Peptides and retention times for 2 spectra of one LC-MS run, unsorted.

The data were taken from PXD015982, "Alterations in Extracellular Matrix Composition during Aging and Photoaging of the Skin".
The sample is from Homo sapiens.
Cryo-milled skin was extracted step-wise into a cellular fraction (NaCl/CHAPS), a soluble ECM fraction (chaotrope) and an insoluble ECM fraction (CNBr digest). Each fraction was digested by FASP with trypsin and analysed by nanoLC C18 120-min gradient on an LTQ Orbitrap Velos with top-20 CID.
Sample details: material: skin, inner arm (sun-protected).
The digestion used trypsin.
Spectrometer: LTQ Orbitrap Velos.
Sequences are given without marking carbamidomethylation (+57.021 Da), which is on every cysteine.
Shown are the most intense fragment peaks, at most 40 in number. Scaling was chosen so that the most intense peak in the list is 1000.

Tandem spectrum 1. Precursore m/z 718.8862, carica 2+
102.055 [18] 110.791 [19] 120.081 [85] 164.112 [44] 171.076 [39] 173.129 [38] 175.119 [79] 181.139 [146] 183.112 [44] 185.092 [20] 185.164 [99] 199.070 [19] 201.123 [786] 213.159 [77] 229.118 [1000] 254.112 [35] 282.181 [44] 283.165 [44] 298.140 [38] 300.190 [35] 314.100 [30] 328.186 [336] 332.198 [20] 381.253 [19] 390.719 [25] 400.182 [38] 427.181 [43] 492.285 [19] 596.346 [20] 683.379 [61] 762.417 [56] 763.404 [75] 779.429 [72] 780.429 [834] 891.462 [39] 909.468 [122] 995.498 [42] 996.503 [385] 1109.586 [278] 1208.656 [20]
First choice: DLVLSEPSSQSLR(+6.02)
ID confidence: confident
Ion assignments: 181.139 -> y1, 381.253 -> y3, 596.346 -> y5, 683.379 -> y6, 780.429 -> y7, 390.719 -> y7++, 909.468 -> y8, 996.503 -> y9, 1109.586 -> y10, 1208.656 -> y11, 229.118 -> b2, 328.186 -> b3, 164.112 -> y1-NH3, 492.285 -> y4-NH3, 762.417 -> y7-H2O, 763.404 -> y7-NH3, 891.462 -> y8-H2O, 201.123 -> a2, 300.190 -> a3, 185.092 -> PS internal, 185.164 -> LV-CO internal, 213.159 -> LV internal, 400.182 -> PSSQ internal, 102.055 -> E immonium
Recorded at 44.5 min

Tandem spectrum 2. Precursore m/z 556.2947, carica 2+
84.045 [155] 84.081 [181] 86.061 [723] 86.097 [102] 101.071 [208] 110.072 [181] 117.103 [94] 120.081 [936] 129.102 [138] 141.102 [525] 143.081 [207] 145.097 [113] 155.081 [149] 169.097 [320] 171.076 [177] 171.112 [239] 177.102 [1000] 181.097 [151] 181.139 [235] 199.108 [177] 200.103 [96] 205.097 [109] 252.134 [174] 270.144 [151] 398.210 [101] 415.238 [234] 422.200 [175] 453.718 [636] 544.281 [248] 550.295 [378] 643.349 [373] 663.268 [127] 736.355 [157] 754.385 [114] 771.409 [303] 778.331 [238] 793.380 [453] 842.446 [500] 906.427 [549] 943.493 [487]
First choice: APTAQVESFR(+6.02)
ID confidence: confident
Ion assignments: 181.139 -> y1, 415.238 -> y3, 544.281 -> y4, 643.349 -> y5, 771.409 -> y6, 842.446 -> y7, 943.493 -> y8, 169.097 -> b2, 270.144 -> b3, 398.210 -> y3-NH3, 754.385 -> y6-NH3, 252.134 -> b3-H2O, 550.295 -> b6-H2O, 141.102 -> a2, 171.112 -> PT-CO internal, 181.097 -> PT-H2O internal, 199.108 -> PT internal, 200.103 -> AQ internal, 84.045 -> E-H2O immonium, 101.071 -> Q immonium, 120.081 -> F immonium
Recorded at 30.4 min